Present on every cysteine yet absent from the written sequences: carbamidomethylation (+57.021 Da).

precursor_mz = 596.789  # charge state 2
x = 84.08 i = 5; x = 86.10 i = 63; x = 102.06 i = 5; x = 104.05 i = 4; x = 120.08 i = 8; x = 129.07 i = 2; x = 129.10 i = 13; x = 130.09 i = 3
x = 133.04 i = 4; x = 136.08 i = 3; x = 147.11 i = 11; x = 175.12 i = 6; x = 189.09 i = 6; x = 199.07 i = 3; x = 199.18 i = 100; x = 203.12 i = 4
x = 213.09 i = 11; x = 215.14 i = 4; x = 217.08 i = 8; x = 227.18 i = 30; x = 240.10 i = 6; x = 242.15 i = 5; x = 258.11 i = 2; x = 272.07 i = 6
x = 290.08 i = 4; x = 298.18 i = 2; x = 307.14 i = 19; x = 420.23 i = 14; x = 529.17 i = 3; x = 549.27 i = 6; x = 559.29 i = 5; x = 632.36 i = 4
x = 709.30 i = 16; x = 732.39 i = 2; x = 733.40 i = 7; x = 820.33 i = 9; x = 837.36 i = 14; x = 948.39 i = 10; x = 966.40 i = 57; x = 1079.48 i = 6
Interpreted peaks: 147.11 [y1 +K], 307.14 [y2 +C], 420.23 [y3 +L], 549.27 [y4 +E], 709.30 [y5 +C], 837.36 [y6 +Q], 966.40 [y7 +E], 1079.48 [y8 +I], 227.18 [b2 +LI], 129.10 [y1-H2O], 130.09 [y1-NH3], 820.33 [y6-NH3], 948.39 [y7-H2O], 199.18 [a2], 240.10 [internal EQ-H2O], 258.11 [internal EQ], 272.07 [internal CE-H2O], 290.08 [internal CE], 84.08 [imm. K-NH3], 86.10 [imm. L/I], 102.06 [imm. E], 133.04 [imm. C(cam)]
ID: LIEQCELCK
Est. probability: 99%
Next best: none close
Modifications: only the fixed ones
Theoretical neutral mass: 1191.5628 Da
Explained intensity: 82%
Bonds covered: 8 of 8
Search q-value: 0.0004
From protein: Cartilage oligomeric matrix protein (PSYICH_LOCUS14746, A0A9P0D3E7)
Species: Psylliodes chrysocephalus
Neutral mass: 1191.563 Da
Residues the ladder does not order: none

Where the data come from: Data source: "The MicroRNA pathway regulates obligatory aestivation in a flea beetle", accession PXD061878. The biological material was derived from Psylliodes chrysocephalus. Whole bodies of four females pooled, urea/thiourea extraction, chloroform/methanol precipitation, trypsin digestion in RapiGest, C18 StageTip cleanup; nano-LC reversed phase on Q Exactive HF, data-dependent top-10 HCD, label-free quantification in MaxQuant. Experimental condition: material: whole body, adult females (pool of 4). The peptides come from proteins digested with trypsin. Fragmentation type: HCD.